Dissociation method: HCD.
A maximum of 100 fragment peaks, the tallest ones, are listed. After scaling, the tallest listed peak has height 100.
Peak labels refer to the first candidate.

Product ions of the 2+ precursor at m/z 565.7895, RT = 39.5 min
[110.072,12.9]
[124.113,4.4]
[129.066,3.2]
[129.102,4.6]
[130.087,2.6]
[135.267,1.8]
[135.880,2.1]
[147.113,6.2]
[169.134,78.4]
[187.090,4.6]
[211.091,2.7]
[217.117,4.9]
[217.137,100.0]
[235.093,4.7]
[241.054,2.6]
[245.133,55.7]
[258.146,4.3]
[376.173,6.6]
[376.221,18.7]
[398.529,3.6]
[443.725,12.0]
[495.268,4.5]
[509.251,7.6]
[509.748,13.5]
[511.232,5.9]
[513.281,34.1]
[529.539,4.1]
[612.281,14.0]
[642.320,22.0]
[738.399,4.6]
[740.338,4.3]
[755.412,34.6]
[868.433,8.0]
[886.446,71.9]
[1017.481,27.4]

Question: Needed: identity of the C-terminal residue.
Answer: Residue: lysine (K).

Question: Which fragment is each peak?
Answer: 147.113 y1 | 376.221 y3 | 513.281 y4 | 642.320 y5 | 755.412 y6 | 886.446 y7 | 443.725 y7^2 | 1017.481 y8 | 509.251 y8^2 | 245.133 b2 | 376.173 b3 | 129.102 y1-H2O | 130.087 y1-NH3 | 258.146 y2-NH3 | 495.268 y4-H2O | 868.433 y7-H2O | 217.137 a2 | 511.232 int. MLEH | 110.072 immonium H

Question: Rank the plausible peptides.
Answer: IMMLEHTQK
Conf.: very high, 99%

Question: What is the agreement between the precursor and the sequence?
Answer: The calculated m/z is 565.7885, so the error is +1.8 ppm.

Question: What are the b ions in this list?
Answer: b2 and b3.